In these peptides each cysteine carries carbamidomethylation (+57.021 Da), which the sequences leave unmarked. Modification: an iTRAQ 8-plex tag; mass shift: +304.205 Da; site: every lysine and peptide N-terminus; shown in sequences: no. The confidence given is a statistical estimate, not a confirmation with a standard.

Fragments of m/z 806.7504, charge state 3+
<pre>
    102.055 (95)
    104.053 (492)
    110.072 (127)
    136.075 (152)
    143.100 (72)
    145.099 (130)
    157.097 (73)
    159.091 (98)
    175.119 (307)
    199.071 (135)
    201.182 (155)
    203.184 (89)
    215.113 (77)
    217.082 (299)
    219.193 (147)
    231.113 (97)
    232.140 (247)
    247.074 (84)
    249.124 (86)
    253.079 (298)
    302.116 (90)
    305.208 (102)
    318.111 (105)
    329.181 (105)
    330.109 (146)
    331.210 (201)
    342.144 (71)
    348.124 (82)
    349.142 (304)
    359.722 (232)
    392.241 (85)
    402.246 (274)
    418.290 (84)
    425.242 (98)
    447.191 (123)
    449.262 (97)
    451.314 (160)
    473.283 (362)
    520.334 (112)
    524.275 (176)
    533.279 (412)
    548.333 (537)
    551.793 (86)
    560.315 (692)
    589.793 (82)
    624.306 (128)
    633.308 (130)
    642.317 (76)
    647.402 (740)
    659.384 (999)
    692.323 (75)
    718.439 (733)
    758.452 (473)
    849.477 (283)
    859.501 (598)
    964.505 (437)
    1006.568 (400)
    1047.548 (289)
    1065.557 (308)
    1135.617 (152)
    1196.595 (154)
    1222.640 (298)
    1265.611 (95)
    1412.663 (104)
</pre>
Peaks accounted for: y1 +R 175.119, y2 +G 232.140, y3 +V 331.210, y4 +A 402.246, y5 +A 473.283, y6 +S 560.315, y7 +V 659.384, y8 +V 758.452, y9 +T 859.501, y10 +F 1006.568, y11 +E 1135.617, y12 +S 1222.640, y18(3+) 624.306, b1 +S 392.241, b2 +G 449.262, b3 +V 548.333, b4 +V 647.402, b5 +A 718.439, b6 +M 849.477, b7 +D 964.505, b8 +T 1065.557, b9 +M 1196.595, b11 +SE 1412.663, y2-NH3 215.113, b8-H2O 1047.548, b10-H2O 1265.611, a3 520.334, internal-GV 157.097, internal-DT-H2O 199.071, internal-DT 217.082, internal-FT-H2O 231.113, internal-MD 247.074, internal-FT 249.124, internal-AMD 318.111, internal-VSAA 329.181, internal-MDT-H2O 330.109, internal-MDT 348.124, imm E 102.055, imm M 104.053
Proposed sequence: SGVVAMDTMSEFTVVSAAVGR - 99%
Mods: only the fixed ones; Chemical formula: C96[13C]7H172N27[15N]O34S2; Calculated mass: 2417.2237 Da; Precursor error: +2.3 ppm; Intensity explained: 75%; Cleavages seen: 20 of 20; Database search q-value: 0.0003; Protein match: RCC1-like domain-containing protein (C7M84_020022, A0A423SDC0); Protein positions: 157-177

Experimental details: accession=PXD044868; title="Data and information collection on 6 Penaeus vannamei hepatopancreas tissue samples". The sample was prepared from Penaeus vannamei. The sample: material: hepatopancreas; treatment: white spot syndrome virus infection; time: 12 h post infection. Digestion: trypsin. The measurements were made on Q Exactive HF.